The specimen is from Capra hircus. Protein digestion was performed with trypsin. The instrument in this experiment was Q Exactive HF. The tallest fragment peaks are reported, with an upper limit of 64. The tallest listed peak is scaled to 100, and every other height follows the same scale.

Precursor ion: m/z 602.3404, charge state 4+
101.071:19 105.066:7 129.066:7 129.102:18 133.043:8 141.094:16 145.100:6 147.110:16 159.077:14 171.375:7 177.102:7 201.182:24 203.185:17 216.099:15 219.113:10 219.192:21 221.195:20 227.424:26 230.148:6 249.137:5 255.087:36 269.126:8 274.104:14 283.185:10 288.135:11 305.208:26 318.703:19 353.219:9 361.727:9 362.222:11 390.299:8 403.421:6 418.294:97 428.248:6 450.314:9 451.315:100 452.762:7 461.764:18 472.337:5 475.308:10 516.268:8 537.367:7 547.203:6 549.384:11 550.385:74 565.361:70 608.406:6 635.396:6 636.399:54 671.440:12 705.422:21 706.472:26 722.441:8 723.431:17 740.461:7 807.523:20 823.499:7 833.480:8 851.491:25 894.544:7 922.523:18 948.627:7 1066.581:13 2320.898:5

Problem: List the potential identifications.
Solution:
1. (+304.21)-IFASQASGFSDALTGVVK(+304.21) [0.99]

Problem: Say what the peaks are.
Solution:
- 101.071: imm. Q
- 159.077: internal-AS
- 216.099: internal-SQ
- 219.113: internal-FA
- 274.104: internal-SDA
- 390.299: a1+
- 418.294: b1+
- 451.315: y1+
- 537.367: a2+
- 550.385: y2+
- 565.361: b2+
- 608.406: a3+
- 636.399: b3+
- 705.422: b4-H2O+
- 706.472: y4+
- 723.431: b4+
- 807.523: y5+
- 823.499: a5+
- 833.480: b5-H2O+
- 851.491: b5+
- 922.523: b6+
- 1066.581: b8+

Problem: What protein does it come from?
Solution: Collagen alpha-1(XIV) chain (COL14A1, A0A452FPV4), residues 900 to 917 (not unique: other genes encoding it, 7).

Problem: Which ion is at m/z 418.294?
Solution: The peak at m/z 418.294 is the ion b1+, which here means the first residue (I), charge 1+.

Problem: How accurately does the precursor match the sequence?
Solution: Expected m/z 602.3427; deviation -3.8 ppm.